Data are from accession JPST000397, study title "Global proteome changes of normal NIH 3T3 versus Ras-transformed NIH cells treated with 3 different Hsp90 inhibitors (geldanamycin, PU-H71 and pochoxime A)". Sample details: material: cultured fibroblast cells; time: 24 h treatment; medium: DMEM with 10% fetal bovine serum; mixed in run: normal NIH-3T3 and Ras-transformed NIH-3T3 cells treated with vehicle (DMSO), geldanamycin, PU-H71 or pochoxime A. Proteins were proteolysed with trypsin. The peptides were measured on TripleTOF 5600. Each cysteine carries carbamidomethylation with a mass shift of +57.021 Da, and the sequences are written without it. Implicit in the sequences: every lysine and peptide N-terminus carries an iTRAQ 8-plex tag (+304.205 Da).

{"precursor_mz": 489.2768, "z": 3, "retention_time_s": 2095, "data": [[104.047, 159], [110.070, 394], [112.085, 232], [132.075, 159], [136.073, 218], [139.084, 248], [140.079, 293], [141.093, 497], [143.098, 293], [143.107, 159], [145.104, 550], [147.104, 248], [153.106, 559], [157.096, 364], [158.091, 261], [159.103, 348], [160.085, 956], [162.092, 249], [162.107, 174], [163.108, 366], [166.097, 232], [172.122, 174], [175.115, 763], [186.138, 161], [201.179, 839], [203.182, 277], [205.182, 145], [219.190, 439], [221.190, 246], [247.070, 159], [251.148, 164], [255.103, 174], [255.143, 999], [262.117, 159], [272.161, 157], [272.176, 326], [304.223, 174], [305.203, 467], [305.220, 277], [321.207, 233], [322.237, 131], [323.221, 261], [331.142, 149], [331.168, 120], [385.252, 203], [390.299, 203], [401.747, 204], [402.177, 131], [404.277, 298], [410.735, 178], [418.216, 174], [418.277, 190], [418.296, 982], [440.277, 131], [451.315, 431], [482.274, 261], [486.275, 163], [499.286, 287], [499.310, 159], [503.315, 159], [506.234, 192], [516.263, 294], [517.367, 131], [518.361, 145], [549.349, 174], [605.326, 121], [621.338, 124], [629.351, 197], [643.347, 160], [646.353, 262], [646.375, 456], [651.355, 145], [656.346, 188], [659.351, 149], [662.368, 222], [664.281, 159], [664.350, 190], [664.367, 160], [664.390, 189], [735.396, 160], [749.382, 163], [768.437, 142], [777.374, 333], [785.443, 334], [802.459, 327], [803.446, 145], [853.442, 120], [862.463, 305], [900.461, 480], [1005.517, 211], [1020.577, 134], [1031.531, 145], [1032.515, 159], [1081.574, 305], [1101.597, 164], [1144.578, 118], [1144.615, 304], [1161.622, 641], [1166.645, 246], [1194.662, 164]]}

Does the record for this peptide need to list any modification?
No, none to report.

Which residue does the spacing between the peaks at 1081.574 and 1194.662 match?
The gap equals 113.088 and corresponds to leucine or isoleucine (L/I), which has a residue mass of 113.084.

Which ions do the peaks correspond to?
y1-NH3+ 158.091, y2-NH3+ 255.143, y2+ 272.176, y3+ 385.252, a1+ 390.299, b4++ 410.735, int RFN 418.216, b1+ 418.296, y4-NH3+ 482.274, y8-NH3++ 516.263, y5-NH3+ 629.351, b8++ 646.353, y5+ 646.375, b3+ 664.367, y6-NH3+ 785.443, y6+ 802.459, b4-NH3+ 803.446, y7-NH3+ 900.461, b6+ 1081.574, b7+ 1194.662

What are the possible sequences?
IMDRFNLPR (99%)

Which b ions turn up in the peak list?
b1, b3, b4, b6, b7 and b8.

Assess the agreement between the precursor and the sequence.
The computed m/z is 489.2799; the error is therefore -6.3 ppm.